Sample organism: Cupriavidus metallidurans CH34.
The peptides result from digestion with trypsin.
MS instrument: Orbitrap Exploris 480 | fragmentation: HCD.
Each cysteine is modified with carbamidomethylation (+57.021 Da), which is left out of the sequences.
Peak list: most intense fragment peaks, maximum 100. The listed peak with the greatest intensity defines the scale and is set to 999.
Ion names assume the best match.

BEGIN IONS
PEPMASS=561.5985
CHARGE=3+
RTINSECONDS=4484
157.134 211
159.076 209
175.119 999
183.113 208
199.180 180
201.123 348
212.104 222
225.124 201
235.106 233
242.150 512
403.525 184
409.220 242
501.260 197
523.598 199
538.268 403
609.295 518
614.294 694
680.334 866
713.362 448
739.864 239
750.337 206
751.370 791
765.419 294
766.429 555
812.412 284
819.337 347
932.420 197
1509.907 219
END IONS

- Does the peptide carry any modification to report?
  Yes, this peptide carries oxidation on M2 and deamidation on N3.

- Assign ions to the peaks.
  175.119 y1 +R, 409.220 y3 +YA, 538.268 y4 +E, 609.295 y5 +A, 680.334 y6 +A, 751.370 y7 +A, 739.864 y13 2+, 819.337 b7, 932.420 b8 +L, 235.106 internal-YA

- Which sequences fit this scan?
  GM(ox)N(deam)DRDLLAAAEYAR
Reliability: high, 90%
Also possible: none close

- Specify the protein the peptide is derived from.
  Soluble lytic murein transglycosylase (Rmet_0176, Q1LS14), residues 439 to 453.